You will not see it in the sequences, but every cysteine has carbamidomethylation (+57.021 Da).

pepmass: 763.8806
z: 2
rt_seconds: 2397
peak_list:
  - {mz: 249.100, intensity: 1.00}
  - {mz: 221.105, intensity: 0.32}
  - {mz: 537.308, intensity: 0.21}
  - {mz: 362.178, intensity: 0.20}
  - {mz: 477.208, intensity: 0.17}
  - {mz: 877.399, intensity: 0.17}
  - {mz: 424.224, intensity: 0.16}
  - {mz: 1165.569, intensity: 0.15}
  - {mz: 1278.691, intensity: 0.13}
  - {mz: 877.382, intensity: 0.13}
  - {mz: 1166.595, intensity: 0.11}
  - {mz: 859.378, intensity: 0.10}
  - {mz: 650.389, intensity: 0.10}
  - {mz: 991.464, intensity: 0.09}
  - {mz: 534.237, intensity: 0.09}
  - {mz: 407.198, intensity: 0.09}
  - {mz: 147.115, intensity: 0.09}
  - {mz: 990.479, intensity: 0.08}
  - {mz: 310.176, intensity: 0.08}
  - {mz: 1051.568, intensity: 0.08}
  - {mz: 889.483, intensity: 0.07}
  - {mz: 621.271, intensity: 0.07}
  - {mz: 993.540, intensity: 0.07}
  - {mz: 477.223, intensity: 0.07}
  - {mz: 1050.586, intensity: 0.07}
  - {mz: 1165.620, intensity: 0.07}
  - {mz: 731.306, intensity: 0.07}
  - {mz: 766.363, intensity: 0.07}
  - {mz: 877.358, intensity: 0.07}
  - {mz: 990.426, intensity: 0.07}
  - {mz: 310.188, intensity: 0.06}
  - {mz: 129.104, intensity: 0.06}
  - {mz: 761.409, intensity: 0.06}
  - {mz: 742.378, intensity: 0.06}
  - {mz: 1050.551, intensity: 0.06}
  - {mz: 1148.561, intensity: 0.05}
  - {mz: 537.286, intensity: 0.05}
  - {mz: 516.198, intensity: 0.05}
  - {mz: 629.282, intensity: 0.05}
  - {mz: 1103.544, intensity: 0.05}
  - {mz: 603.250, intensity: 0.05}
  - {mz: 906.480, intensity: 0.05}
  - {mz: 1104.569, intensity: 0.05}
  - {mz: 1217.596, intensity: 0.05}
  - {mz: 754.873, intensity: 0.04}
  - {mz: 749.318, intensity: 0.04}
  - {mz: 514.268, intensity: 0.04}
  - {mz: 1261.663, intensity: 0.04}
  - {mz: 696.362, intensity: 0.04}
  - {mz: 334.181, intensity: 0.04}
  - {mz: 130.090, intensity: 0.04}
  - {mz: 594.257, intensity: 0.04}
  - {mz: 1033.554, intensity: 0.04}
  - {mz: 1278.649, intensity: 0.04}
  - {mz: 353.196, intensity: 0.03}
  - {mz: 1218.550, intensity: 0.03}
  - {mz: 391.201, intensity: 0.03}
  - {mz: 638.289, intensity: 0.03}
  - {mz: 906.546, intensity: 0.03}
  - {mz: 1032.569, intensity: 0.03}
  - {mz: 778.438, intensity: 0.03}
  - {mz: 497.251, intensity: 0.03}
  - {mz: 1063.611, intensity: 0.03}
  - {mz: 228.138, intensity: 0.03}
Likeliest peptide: [-17.0265]-QHLDGSQQLLNYK - 99%
Modifications: cyclisation to pyroglutamate on the N-terminus
Chemical formula: C67H103N19O22
Monoisotopic mass: 1525.7525 Da
Mass error: -3.8 ppm
Explained intensity: 68%
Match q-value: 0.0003
Species: Pan troglodytes
Stretches of unproven order: Q1-H2
Fragment matches: b2 249.100, a2 221.105, y4 537.308, b3 362.178, b4 477.208, y3 424.224, y10 1165.569, b8 877.382, b8-H2O 859.378, y5 650.389, b5 534.237, y3-NH3 407.198, y1 147.115, b9 990.479, y2 310.176, y7-NH3 889.483, b6 621.271, y8 993.540, b7-H2O 731.306, y1-H2O 129.104, y6-NH3 761.409, y9 1050.551, y10-NH3 1148.561, b10 1103.544, b6-H2O 603.250, b11 1217.596, precursor-H2O++ 754.873, b7 749.318, y11-NH3 1261.663, y11 1278.649, LNY internal 391.201, y6 778.438

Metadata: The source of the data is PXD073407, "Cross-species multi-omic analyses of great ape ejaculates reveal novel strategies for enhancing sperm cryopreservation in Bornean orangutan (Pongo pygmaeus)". Species listed for the study: Pan troglodytes and Pongo pygmaeus. The study asks why a chimpanzee sperm cryopreservation protocol works poorly for Bornean orangutans, comparing the ejaculates of the two species with lipidomics and proteomics. This proteomic dataset profiles sperm cells and seminal plasma from each species. Each sample was separated by SDS-PAGE and cut into four gel slices, which were analysed separately. Experimental condition: material: seminal plasma. Enzyme used for proteolysis: trypsin. These spectra were measured on Orbitrap Fusion.